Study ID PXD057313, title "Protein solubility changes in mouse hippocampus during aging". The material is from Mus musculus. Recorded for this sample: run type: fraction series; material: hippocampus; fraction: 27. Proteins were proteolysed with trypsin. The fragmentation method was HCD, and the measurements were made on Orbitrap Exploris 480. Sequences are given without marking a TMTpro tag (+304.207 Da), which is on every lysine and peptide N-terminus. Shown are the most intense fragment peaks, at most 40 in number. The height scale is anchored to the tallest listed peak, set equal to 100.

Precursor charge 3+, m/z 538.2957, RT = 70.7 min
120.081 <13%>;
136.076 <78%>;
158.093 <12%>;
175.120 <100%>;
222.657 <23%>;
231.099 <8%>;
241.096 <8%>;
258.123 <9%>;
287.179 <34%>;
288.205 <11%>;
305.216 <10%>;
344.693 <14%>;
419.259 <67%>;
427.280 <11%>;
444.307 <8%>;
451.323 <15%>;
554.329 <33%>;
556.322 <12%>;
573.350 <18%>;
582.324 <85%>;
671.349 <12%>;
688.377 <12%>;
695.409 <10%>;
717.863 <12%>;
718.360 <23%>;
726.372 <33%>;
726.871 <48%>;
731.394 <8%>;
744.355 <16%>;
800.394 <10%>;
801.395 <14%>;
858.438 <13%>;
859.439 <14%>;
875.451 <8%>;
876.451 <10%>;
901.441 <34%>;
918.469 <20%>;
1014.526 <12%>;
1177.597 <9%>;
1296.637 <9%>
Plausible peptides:
* NYITEDELRR	99%
PTMs: only the fixed ones
Elemental formula: C63[13C]7H114N18[15N]2O23
Calculated mass: 1611.8541 Da
Explained intensity: 71%
Cleavages seen: 7 of 9
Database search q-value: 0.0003
From protein: Alpha-actinin-1 (Actn1, Q7TPR4)
Protein's organism: Mus musculus
Observed mass: 1611.865 Da
Marked peaks:
120.081 <13%> ?;
136.076 <78%> imm(Y);
158.093 <12%> y1-NH3;
175.120 <100%> y1;
222.657 <23%> y3 2+;
231.099 <8%> int. TE;
241.096 <8%> ?;
258.123 <9%> ?;
287.179 <34%> y4 2+;
288.205 <11%> ?;
305.216 <10%> whole tag;
344.693 <14%> y5 2+;
419.259 <67%> b1;
427.280 <11%> y3-NH3;
444.307 <8%> y3;
451.323 <15%> ?;
554.329 <33%> a2;
556.322 <12%> y4-NH3;
573.350 <18%> y4;
582.324 <85%> b2;
671.349 <12%> y5-NH3;
688.377 <12%> y5;
695.409 <10%> b3;
717.863 <12%> ?;
718.360 <23%> ?;
726.372 <33%> ?;
726.871 <48%> ?;
731.394 <8%> ?;
744.355 <16%> ?;
800.394 <10%> y6-NH3;
801.395 <14%> ?;
858.438 <13%> ?;
859.439 <14%> ?;
875.451 <8%> ?;
876.451 <10%> ?;
901.441 <34%> y7-NH3;
918.469 <20%> y7;
1014.526 <12%> y8-NH3;
1177.597 <9%> y9-NH3;
1296.637 <9%> ?